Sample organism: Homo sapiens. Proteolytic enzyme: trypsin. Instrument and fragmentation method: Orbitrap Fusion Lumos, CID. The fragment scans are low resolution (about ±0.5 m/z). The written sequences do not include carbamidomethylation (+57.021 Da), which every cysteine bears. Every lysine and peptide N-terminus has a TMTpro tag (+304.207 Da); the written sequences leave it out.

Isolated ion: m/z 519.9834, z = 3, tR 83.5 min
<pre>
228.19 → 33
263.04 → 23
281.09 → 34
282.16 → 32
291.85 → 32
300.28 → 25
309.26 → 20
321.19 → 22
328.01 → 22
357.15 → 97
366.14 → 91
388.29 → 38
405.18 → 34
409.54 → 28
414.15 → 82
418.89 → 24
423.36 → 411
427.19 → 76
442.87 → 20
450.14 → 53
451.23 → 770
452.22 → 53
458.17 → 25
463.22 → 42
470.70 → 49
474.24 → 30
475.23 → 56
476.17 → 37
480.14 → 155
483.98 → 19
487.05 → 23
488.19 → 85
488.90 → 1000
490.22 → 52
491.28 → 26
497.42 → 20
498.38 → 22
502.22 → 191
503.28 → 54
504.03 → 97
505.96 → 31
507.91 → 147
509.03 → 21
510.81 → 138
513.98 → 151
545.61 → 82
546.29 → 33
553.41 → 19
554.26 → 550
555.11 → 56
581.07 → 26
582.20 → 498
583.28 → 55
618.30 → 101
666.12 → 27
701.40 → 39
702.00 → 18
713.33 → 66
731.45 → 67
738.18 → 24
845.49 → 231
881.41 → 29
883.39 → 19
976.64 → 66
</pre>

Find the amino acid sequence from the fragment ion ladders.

The precursor sits at m/z 519.9834 with charge 3+, so the neutral mass is 1556.928 Da.

y fragments, read from the C-terminus, starting with one water and one proton (19.018):
y1 451.23: +432.21 = K(+304.21)
y2 582.20: +130.97 = M
y3 713.33: +131.13 = M
Gap between the last y ion and the whole peptide (MH+): 844.61 = a stretch of undetermined residues

b ions in order from the N-terminus, measured from a proton (1.007):
b? 618.30: +617.29 = a stretch of undetermined residues
b? 731.45: +113.15 = L/I
b? 845.49: +114.04 = N
b? 976.64: +131.15 = M
Whole peptide (MH+, less water) minus the last b ion: 563.29 = perhaps K(+304.21) + M (order unknown)

Result: [617.29 Da]LNMMK, incomplete where a mass is shown. L stands for leucine or isoleucine, which have the same mass.

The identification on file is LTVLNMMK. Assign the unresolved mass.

- [TMTpro]-LTV: calculated 617.407, observed 617.29
The whole peptide comes to 1556.928 Da, against 1556.928 measured.

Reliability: near certain
Identified fragments:
y1: 451.23
y2: 582.20
y3: 713.33
y4^2: 414.15
y5^2: 470.70
b3: 618.30
b4: 731.45
b4^2: 366.14
b5: 845.49
b5^2: 423.36
b6: 976.64
b6^2: 488.90
b7^2: 554.26
b2-17: 502.22
y3^2 or b4-18^2: 357.15
precursor-18^3: 513.98
y1 iso1: 452.22
b2-17 iso1: 503.28
y2 iso1: 583.28